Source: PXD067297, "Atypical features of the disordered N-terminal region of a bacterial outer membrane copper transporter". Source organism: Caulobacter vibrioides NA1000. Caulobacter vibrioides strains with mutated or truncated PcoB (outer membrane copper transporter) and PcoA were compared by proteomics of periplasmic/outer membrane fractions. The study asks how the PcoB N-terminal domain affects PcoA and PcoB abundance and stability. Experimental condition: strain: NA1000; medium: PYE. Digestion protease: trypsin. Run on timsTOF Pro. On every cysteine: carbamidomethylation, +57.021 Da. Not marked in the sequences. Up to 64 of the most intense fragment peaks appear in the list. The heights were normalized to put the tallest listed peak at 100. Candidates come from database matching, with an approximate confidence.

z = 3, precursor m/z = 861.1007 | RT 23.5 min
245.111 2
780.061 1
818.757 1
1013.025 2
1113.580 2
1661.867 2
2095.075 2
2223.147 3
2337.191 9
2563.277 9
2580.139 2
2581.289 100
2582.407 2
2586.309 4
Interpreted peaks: 245.111 [y2] | 1661.867 [b14] | 2095.075 [b18] | 2223.147 [b19] | 2337.191 [b20] | 2581.289 [prec]
Best hit: KQLTHLLIYNNGEHPHQAQNPE
Confidence: 0.60
Precursor neutral mass: 2580.280 Da